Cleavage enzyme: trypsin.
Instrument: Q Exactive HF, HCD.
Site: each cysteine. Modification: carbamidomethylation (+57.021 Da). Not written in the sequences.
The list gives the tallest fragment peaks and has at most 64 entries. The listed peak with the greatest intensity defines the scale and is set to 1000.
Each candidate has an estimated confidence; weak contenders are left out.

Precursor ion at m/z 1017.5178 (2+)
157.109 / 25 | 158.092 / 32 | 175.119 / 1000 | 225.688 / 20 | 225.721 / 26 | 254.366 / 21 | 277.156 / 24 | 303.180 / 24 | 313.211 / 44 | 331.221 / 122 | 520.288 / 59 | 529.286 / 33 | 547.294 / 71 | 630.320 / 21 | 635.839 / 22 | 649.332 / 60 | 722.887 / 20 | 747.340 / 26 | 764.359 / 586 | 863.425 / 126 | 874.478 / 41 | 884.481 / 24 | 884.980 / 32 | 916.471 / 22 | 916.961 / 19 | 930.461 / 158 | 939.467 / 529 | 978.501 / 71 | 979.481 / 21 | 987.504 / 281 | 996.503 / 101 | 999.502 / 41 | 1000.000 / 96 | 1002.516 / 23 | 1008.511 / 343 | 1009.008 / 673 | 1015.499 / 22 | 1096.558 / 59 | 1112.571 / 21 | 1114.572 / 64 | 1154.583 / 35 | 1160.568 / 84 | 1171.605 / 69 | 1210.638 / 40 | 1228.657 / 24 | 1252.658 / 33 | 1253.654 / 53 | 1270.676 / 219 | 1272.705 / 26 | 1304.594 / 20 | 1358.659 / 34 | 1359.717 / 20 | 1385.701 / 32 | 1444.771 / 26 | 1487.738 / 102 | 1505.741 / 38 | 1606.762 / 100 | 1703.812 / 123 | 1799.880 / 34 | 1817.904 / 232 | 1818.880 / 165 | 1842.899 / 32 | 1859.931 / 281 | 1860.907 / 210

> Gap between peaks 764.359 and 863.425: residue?
Spacing 99.066 -> valine (V), residue mass 99.068.

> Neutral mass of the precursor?
Using (m/z − 1.00728) × 2, the mass is 2033.021 Da.

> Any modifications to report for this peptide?
None.

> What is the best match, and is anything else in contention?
{"YLSREDVPAEVVESERR": 0.99}

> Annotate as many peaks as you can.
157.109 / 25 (y1-H2O) | 158.092 / 32 (y1-NH3) | 175.119 / 1000 (y1) | 225.688 / 20 (n/a) | 225.721 / 26 (n/a) | 254.366 / 21 (n/a) | 277.156 / 24 (b2) | 303.180 / 24 (n/a) | 313.211 / 44 (y2-H2O) | 331.221 / 122 (y2) | 520.288 / 59 (b4) | 529.286 / 33 (y4-H2O) | 547.294 / 71 (y4) | 630.320 / 21 (b11++) | 635.839 / 22 (y11++) | 649.332 / 60 (b5) | 722.887 / 20 (n/a) | 747.340 / 26 (n/a) | 764.359 / 586 (b6) | 863.425 / 126 (b7) | 874.478 / 41 (y7) | 884.481 / 24 (n/a) | 884.980 / 32 (n/a) | 916.471 / 22 (n/a) | 916.961 / 19 (n/a) | 930.461 / 158 (b16++) | 939.467 / 529 (n/a) | 978.501 / 71 (n/a) | 979.481 / 21 (n/a) | 987.504 / 281 (n/a) | 996.503 / 101 (n/a) | 999.502 / 41 (n/a) | 1000.000 / 96 (n/a) | 1002.516 / 23 (n/a) | 1008.511 / 343 (precursor-H2O++) | 1009.008 / 673 (precursor-NH3++) | 1015.499 / 22 (n/a) | 1096.558 / 59 (n/a) | 1112.571 / 21 (n/a) | 1114.572 / 64 (n/a) | 1154.583 / 35 (y10-NH3) | 1160.568 / 84 (b10) | 1171.605 / 69 (y10) | 1210.638 / 40 (n/a) | 1228.657 / 24 (n/a) | 1252.658 / 33 (y11-H2O) | 1253.654 / 53 (y11-NH3) | 1270.676 / 219 (y11) | 1272.705 / 26 (n/a) | 1304.594 / 20 (n/a) | 1358.659 / 34 (n/a) | 1359.717 / 20 (n/a) | 1385.701 / 32 (y12) | 1444.771 / 26 (n/a) | 1487.738 / 102 (b13) | 1505.741 / 38 (n/a) | 1606.762 / 100 (n/a) | 1703.812 / 123 (b15) | 1799.880 / 34 (n/a) | 1817.904 / 232 (n/a) | 1818.880 / 165 (n/a) | 1842.899 / 32 (b16-NH3) | 1859.931 / 281 (b16) | 1860.907 / 210 (n/a)

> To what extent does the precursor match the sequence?
Error +1.6 ppm vs. calculated m/z 1017.5162.